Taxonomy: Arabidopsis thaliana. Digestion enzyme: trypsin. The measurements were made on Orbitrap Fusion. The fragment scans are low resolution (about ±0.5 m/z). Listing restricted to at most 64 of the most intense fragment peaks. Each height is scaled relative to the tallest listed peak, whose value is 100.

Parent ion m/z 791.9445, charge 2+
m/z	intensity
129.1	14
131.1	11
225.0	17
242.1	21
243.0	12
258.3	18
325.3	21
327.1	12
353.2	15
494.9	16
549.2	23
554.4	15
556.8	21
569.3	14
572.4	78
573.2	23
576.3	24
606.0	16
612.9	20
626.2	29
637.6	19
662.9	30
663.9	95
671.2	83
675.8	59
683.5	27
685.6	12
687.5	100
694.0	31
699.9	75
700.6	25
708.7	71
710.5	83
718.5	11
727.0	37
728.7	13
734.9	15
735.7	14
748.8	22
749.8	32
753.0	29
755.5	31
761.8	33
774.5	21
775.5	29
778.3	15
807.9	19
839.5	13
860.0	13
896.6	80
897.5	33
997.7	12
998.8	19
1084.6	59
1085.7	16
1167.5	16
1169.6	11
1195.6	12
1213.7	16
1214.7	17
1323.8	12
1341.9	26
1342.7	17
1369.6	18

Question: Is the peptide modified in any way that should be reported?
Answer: No, none.

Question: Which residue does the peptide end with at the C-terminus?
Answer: Lysine, K.

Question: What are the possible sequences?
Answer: LQQESTPVKPSAGLK, 99%

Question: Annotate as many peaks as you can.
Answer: y1-H2O (129.1) | b2-NH3 (225.0) | b2 (242.1) | b3-NH3 (353.2) | y6-H2O (554.4) | b5-NH3 (569.3) | y6 (572.4) | y6 13C (573.2) | y7-NH3 (683.5) | b6 (687.5) | y9 (896.6) | y9 13C (897.5) | y10 (997.7) | y11 (1084.6) | y11 13C (1085.7) | b11 (1195.6) | y12 (1213.7) | b13 (1323.8) | y13 (1341.9) | y13 13C (1342.7)

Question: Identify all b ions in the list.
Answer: b2, b6, b11 and b13.

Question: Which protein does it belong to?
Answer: (thale cress) hypothetical protein (AT9943_LOCUS16530, A0A7G2F229), residues 562 to 576 (other genes whose proteins hold it: 5).

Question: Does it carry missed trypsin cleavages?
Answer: No missed cleavages.